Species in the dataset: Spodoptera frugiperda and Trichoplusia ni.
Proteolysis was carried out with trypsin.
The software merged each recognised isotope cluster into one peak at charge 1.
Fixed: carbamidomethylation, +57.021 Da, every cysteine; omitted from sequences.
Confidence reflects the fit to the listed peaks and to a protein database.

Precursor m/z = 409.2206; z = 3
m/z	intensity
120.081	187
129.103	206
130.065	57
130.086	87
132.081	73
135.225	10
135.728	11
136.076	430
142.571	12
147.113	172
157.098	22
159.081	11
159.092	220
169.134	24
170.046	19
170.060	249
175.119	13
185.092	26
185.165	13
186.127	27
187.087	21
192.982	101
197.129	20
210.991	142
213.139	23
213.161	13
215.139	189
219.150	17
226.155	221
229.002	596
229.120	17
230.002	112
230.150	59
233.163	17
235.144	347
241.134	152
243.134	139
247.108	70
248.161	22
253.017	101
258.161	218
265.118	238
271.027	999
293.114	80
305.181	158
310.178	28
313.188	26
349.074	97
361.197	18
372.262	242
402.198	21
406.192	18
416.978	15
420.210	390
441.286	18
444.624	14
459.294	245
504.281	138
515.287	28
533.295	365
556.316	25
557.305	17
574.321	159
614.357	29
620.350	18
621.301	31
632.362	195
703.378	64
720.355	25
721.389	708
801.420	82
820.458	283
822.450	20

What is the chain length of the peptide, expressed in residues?
10 residues.

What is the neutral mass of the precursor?
The calculation (m/z − 1.00728) × 3 returns 1224.640 Da.

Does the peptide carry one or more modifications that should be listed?
The answer is no.

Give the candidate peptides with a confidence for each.
IEYVFDSPKK (prob. 0.99)

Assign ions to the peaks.
* 120.081 = imm. F
* 129.103 = y1-H2O+
* 130.086 = y1-NH3+
* 136.076 = imm. Y
* 147.113 = y1+
* 215.139 = a2+
* 230.150 = y4++
* 243.134 = b2+
* 313.188 = internal SPK
* 361.197 = y6++
* 372.262 = y3+
* 441.286 = y4-H2O+
* 459.294 = y4+
* 556.316 = y5-H2O+
* 574.321 = y5+
* 703.378 = y6-H2O+
* 721.389 = y6+
* 820.458 = y7+

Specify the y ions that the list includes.
y1, y3, y4, y5, y6 and y7.

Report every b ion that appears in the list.
b2.